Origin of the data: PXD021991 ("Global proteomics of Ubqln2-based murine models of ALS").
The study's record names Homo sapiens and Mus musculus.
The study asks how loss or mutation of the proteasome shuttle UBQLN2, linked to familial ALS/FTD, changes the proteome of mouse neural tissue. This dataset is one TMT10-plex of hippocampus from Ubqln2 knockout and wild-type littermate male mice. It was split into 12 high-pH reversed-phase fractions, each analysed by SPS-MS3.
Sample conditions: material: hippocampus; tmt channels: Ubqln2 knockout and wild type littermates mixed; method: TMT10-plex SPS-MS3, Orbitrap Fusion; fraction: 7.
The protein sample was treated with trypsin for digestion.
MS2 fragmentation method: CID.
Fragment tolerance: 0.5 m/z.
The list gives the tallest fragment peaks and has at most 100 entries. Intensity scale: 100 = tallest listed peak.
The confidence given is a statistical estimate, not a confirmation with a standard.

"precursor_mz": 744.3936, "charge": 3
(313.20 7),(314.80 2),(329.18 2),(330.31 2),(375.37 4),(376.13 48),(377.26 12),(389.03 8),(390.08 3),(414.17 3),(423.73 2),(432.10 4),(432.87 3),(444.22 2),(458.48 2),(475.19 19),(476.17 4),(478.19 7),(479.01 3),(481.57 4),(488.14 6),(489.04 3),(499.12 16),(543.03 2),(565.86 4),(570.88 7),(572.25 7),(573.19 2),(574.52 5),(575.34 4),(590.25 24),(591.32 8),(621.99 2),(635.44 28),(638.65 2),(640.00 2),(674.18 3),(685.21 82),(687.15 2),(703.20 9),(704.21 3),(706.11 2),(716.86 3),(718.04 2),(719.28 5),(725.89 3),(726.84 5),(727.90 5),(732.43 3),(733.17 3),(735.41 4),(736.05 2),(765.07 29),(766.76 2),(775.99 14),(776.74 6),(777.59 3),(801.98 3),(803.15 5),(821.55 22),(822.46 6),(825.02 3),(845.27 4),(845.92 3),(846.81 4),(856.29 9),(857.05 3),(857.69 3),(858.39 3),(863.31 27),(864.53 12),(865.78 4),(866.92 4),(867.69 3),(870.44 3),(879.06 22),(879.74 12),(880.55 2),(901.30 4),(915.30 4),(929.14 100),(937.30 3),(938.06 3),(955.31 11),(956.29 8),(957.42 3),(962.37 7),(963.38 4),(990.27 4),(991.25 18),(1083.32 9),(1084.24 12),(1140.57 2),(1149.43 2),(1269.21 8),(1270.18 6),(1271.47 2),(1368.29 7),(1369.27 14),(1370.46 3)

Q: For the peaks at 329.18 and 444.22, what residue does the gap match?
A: A residue mass of 115.03, that of aspartate (D), matches the observed gap of 115.04.

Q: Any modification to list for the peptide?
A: Yes, it has a TMT 6/10/11-plex tag on the N-terminus, carbamidomethylation on C12 and a TMT 6/10/11-plex tag on K16.

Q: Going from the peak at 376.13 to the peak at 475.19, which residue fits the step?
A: Subtraction gives 99.06, which matches the residue mass of valine (V) (99.07).

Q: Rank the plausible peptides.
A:
- [+229.1629]-VDPDAEVQGEVC[+57.0215]LDVK[+229.1629] 0.99

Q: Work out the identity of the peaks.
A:
329.18 b1
376.13 y1
377.26 y1+i
444.22 b2
475.19 y2
476.17 y2+i
572.25 y3-H2O
590.25 y3
591.32 y3+i
635.44 b10(2+)
638.65 y9(2+)
685.21 b11(2+)
703.20 y4
704.21 y4+i
765.07 b12(2+)
821.55 b13(2+)
845.27 y5-H2O
845.92 y13(2+)
856.29 b6
863.31 y5
879.06 b14(2+)
937.30 b7-H2O
955.31 b7
956.29 b7+i
962.37 y6
963.38 y6+i
1083.32 b8

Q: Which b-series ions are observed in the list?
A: b1, b2, b6, b7, b8, b10, b11, b12, b13 and b14.

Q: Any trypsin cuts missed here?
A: No site was missed.

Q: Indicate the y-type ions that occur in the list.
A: y1, y2, y3, y4, y5, y6, y9 and y13.